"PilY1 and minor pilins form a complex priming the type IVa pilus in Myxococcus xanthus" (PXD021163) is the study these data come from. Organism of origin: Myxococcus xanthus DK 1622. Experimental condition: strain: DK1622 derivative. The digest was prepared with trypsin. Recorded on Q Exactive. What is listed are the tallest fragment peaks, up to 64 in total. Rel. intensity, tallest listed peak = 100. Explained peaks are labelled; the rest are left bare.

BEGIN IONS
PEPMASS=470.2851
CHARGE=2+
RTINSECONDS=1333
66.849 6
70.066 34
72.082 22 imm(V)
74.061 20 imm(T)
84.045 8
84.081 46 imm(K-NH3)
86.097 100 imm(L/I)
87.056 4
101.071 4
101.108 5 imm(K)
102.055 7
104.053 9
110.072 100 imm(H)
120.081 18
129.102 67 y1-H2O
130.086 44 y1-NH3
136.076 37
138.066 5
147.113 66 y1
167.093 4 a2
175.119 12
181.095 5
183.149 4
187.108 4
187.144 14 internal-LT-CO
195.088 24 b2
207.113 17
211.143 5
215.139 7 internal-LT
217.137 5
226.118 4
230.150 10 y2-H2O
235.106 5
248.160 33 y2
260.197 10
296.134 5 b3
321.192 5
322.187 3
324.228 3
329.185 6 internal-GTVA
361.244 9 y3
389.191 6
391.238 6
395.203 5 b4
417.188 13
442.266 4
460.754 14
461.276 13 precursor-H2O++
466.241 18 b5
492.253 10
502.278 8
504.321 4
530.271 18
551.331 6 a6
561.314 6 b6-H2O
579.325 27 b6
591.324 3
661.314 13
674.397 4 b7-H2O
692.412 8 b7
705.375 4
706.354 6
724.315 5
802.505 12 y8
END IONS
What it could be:
1) HGTVAILTK - 0.99
Modified residues: none
Elemental formula: C42H74N12O12
Calculated mass: 938.5549 Da
Share of listed intensity explained: 67%
Backbone bonds with an ion: 8 of 8
Protein: L-aspartate oxidase (nadB, Q1D3H8)
Protein positions: 26-34
Observed mass: 938.556 Da
Residues whose order the peaks leave open: none